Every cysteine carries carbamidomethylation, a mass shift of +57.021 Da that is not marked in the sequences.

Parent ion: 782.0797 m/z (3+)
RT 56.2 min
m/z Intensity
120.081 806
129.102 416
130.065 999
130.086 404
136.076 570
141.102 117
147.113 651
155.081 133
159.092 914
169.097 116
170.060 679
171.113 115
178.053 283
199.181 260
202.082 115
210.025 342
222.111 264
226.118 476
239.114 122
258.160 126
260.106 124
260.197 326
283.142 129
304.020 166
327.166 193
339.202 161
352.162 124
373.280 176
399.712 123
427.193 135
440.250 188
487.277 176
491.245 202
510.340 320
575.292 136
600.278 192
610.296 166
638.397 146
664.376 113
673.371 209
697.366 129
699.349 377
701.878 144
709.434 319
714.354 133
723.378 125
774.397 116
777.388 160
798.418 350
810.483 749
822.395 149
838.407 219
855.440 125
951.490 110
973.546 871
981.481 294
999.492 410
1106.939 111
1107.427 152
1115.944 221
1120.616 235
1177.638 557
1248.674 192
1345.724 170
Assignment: TPQICVVGSGPAGFYTAQHLLK
Probability: 0.80
Also possible: PTQICVVGSGPAGFYTAQHLLK, 0.15
The peaks leave doubt about the order of one residue pair.
Peak labels, taking the likeliest candidate: imm. F (120.08), y1-H2O (129.10), y1-NH3 (130.09), imm. Y (136.08), internal-PA-CO (141.10), y1 (147.11), internal-GP (155.08), internal-PA (169.10), a2 (171.11), internal-GSG (202.08), internal-PQ (226.12), internal-CV (260.11), y2 (260.20), internal-GPAG (283.14), b3 (327.17), internal-PQI (339.20), y3 (373.28), b4 (440.25), y8++ (487.28), y4 (510.34), b5 (600.28), y5 (638.40), y12++ (673.37), internal-PQICVV (697.37), b6 (699.35), y13++ (701.88), y6 (709.43), b7 (798.42), y7 (810.48), b8-NH3 (838.41), b8 (855.44), y8 (973.55), b10-H2O (981.48), b10 (999.49), y9 (1120.62), y10 (1177.64), y11 (1248.67), y12 (1345.72)

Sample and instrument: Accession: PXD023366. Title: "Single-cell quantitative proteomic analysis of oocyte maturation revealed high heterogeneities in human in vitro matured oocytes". Taxon: Homo sapiens. Conditions of this sample: material: oocyte (single cell); time: metaphase II; treatment: in vivo maturation. The protein sample was treated with trypsin for digestion. Fragment spectra were generated by HCD and measured on Q Exactive HF.